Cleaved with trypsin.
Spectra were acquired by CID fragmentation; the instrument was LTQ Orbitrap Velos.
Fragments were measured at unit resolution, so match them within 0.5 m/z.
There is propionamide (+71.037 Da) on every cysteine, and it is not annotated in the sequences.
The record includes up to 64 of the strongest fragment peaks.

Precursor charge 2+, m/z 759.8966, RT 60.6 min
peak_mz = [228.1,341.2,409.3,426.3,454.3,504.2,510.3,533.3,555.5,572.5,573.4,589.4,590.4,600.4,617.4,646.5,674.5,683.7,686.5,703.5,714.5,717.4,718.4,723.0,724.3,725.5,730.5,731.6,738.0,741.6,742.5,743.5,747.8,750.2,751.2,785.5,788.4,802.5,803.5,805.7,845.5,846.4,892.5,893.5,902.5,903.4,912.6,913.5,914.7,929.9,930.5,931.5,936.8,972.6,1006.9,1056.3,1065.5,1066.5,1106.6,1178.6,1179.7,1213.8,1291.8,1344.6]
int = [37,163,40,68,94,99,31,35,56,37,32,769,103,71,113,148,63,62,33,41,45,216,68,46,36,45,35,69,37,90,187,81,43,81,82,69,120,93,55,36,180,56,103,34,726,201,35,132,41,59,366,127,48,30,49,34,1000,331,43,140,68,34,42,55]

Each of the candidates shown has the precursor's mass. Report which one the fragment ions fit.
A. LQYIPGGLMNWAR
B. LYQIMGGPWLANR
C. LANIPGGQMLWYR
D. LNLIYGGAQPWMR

Option D: LNLIYGGAQPWMR.

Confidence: 99%
Fragment ions:
1065.5 → y9
589.4 → y4
902.5 → y8
930.5 → b9
1066.5 → y9+i
717.4 → y5
903.4 → y8+i
845.5 → y7
341.2 → b3
646.5 → y11²⁺ or a6
1178.6 → y10
913.5 → b9-NH3
931.5 → b9+i
788.4 → y6
617.4 → b5
590.4 → y4+i
454.3 → b4
802.5 → b8
751.2 → precursor-H2O²⁺
600.4 → b5-NH3
785.5 → b8-NH3
731.6 → b7
718.4 → y5+i
426.3 → a4
1179.7 → y10+i
674.5 → b6
846.4 → y7+i
803.5 → b8+i
1344.6 → b12
714.5 → b7-NH3
1291.8 → y11
914.7 → b9-NH3+i
228.1 → b2
533.3 → y9²⁺
912.6 → b9-H2O
1213.8 → b11